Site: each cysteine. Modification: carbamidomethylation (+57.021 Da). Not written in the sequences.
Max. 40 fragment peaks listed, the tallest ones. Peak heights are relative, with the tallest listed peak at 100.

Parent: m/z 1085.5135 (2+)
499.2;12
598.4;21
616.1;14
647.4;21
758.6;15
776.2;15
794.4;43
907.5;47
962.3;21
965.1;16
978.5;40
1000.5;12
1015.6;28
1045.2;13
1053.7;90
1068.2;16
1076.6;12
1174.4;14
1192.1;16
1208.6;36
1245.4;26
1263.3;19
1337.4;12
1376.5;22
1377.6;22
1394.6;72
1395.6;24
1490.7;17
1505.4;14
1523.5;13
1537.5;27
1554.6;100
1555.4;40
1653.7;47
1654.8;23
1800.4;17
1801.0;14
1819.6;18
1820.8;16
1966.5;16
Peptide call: LGAGAFVCGEETALM[Oxidation]NSIEGK
Match confidence: 0.99
Mods: oxidation on M15 | Elemental formula: C91H148N24O33S2 | Share of listed intensity explained: 72% | Cleavages seen: 12 of 20 | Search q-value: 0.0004 | Observed mass: 2169.012 Da
Ion assignments:
499.2;12 b6-18
598.4;21 b7-18
616.1;14 b7
647.4;21 y6
758.6;15 unknown
776.2;15 b8
794.4;43 y7
907.5;47 y8
962.3;21 b10
965.1;16 y18^2+
978.5;40 y9
1000.5;12 y19^2+
1015.6;28 unknown
1045.2;13 unknown
1053.7;90 unknown
1068.2;16 unknown
1076.6;12 parent-18^2+
1174.4;14 b12-18
1192.1;16 unknown
1208.6;36 y11
1245.4;26 b13-18
1263.3;19 b13
1337.4;12 y12
1376.5;22 b14
1377.6;22 b14 isotope
1394.6;72 y13
1395.6;24 y13 isotope
1490.7;17 unknown
1505.4;14 unknown
1523.5;13 b15
1537.5;27 y14-17
1554.6;100 y14
1555.4;40 unknown
1653.7;47 y15
1654.8;23 y15 isotope
1800.4;17 unknown
1801.0;14 y16
1819.6;18 b18-18
1820.8;16 unknown
1966.5;16 unknown

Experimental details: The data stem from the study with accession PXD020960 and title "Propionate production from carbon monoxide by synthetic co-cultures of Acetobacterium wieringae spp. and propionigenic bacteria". Species listed for the study: Acetobacterium wieringae and Anaerotignum neopropionicum DSM 3847. Sample conditions: strain: Acetobacterium wieringae strain JM + Anaerotignum neopropionicum DSM 3847; material: cell pellet; treatment: carbon monoxide with 20 mM acetate; medium: basal medium with 1 mM formate, 0.1 g/L yeast extract, 20 mM acetate, CO/N2/CO2 (50:30:20) headspace; time: day 4; extract: SDS lysate, in-gel trypsin digest; fraction: gel slice 2. The peptides result from digestion with trypsin. Run on LTQ Orbitrap, fragmented with CID. Low-resolution MS/MS; allow 0.5 m/z on fragment masses.